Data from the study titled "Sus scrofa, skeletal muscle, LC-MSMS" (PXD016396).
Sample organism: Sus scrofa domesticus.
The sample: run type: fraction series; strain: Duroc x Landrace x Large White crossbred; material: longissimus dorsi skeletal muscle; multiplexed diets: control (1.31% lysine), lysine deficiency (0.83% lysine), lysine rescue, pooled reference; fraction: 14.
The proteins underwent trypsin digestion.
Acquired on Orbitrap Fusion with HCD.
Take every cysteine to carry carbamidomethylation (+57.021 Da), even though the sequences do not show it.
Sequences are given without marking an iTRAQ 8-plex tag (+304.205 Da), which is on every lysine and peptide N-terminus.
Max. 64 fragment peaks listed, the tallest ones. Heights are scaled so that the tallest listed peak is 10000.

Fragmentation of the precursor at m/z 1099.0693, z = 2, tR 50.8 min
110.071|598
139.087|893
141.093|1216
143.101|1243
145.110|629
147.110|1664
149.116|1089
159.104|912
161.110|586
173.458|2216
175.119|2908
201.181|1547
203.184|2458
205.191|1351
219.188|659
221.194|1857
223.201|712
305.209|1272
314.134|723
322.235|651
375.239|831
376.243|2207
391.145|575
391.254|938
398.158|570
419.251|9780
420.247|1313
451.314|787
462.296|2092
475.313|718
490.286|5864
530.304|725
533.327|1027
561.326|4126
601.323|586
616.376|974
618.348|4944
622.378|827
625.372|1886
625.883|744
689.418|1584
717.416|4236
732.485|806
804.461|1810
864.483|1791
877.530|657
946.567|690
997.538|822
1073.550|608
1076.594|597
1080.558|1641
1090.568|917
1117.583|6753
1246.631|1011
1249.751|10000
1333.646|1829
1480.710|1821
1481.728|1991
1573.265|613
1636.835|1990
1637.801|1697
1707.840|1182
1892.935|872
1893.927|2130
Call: NAAGVFSEPSESTGAITVR (confidence 99%)
Monoisotopic mass: 2196.1329 Da
Cleavages seen: 13 of 18
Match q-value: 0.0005
Order taken from the database: P9-E11, G14-I16, T17-V18
Ion assignments:
419.25 b1+
1117.58 y11+
490.29 b2+
618.35 b4+
717.42 b5+
561.33 b3+
175.12 y1+
462.30 a2+
1636.84 y16+
1333.65 y13+
1480.71 b12+
804.46 y8+
864.48 b6+
1080.56 b8+
689.42 a5+
305.21 cleaved tag
1707.84 y17+
533.33 a3+
1246.63 y12+
616.38 y6+
391.25 a1+
1090.57 p-NH3++
375.24 y3+
314.13 int. SEP
601.32 b4-NH3+